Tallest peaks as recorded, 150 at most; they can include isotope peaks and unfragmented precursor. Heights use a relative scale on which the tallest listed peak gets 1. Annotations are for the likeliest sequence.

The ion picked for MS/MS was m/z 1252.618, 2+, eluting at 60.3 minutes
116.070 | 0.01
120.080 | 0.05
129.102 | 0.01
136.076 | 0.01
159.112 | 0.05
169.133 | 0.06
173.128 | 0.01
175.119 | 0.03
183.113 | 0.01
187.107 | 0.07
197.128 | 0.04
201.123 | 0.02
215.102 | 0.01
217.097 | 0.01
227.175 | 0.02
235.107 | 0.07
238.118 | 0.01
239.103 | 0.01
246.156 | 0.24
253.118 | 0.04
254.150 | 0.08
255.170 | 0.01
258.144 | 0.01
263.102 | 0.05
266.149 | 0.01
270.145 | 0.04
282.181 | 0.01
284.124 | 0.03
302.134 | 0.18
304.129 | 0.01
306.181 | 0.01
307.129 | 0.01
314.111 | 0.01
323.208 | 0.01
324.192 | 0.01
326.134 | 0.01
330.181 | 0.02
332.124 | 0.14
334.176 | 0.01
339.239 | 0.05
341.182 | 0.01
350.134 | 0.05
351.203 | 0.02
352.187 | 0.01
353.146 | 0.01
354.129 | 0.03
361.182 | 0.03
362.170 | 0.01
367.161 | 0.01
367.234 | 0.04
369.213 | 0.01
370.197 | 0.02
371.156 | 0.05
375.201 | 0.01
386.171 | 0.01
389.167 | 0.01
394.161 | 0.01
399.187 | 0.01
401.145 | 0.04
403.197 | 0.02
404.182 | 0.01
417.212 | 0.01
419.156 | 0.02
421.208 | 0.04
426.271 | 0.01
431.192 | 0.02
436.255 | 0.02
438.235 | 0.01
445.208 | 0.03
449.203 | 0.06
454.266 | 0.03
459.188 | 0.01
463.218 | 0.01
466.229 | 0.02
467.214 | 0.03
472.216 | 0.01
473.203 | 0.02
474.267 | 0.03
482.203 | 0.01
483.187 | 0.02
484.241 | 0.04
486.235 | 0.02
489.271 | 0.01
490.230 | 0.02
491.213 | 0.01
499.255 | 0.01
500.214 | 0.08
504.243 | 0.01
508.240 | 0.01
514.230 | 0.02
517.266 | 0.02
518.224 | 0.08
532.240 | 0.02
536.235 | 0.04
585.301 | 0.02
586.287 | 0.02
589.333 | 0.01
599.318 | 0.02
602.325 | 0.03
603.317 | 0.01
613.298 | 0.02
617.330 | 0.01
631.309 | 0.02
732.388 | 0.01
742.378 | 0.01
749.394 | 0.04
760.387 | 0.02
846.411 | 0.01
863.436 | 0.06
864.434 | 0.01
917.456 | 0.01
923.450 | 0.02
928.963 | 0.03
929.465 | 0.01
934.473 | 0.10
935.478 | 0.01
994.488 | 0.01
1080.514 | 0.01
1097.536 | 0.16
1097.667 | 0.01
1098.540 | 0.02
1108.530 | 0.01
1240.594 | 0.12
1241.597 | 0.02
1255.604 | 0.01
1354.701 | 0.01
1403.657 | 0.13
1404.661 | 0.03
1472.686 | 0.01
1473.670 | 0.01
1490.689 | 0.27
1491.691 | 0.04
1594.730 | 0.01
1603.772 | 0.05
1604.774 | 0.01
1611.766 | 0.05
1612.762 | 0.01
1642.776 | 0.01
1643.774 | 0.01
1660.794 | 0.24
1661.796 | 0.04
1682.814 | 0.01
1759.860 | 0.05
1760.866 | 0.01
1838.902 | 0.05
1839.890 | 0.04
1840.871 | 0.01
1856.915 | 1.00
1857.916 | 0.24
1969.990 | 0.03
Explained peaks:
1856.915 → y16
1490.689 → y12
246.156 → y2
1660.794 → y14
1857.916 → y16 isotope
1097.536 → y9
1403.657 → y11
1240.594 → y10
934.473 → y8
518.224 → b5-17
254.150 → internal PVG
235.107 → internal FS
187.107 → b2
863.436 → y7
169.133 → internal PV-28
120.080 → immonium F
159.112 → a2
1603.772 → y13
1838.902 → y16-18
1759.860 → y15
1661.796 → y14 isotope
1491.691 → y12 isotope
1839.890 → y16-18 isotope
749.394 → y6
421.208 → internal GLSY
367.234 → internal IPVG
197.128 → internal PV
602.325 → y5
175.119 → y1
928.963 → y16^2+
361.182 → y3
284.124 → b3-17
474.267 → y4
454.266 → internal PVGLS
1404.661 → y11 isotope
1969.990 → y17
1098.540 → y9 isotope
1241.597 → y10 isotope
431.192 → b4-17
201.123 → internal SI
631.309 → b6-17
585.301 → y5-17
1760.866 → y15 isotope
846.411 → y7-17
929.465 → y16^2+ isotope
617.330 → internal PVGLSY
1604.774 → y13 isotope
935.478 → y8 isotope
394.161 → internal SYE(+14.02)
1080.514 → y9-17
1643.774 → y14-17
1472.686 → y12-18
136.076 → immonium Y
217.097 → internal FS-18
258.144 → internal GLS
183.113 → internal SI-18
173.128 → internal SI-28
504.243 → internal FQLD
1642.776 → y14-18
307.129 → internal YE(+14.02)
864.434 → y7 isotope
1473.670 → y12-17
Ranked matches:
  SVNFSIPVGLSYE(+14.02)YANFQLDAR (good)
Mods: methylation on E13
Molecular formula: C115H170N28O35
Monoisotopic mass: 2503.2383 Da
Explained intensity: 69%
Bonds covered: 18 of 21
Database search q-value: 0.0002
Organism: Prevotella intermedia
Precursor neutral mass: 2503.221 Da
Order not shown by the fragments: S1-V2, N3-S5

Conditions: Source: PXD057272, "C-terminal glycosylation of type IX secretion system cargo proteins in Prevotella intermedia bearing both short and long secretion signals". The sample derives from Prevotella intermedia ATCC 25611 = DSM 20706. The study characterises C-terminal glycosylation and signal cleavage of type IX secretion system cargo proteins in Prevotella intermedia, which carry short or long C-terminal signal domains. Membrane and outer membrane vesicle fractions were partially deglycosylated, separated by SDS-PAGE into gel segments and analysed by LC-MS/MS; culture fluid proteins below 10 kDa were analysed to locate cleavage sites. Sample details: strain: ATCC 25611; medium: brain-heart infusion and tryptic soy broth with hemin, vitamin K and cysteine; time: 24 h growth. Protease used: trypsin. Note that the instrument was Orbitrap Fusion Lumos.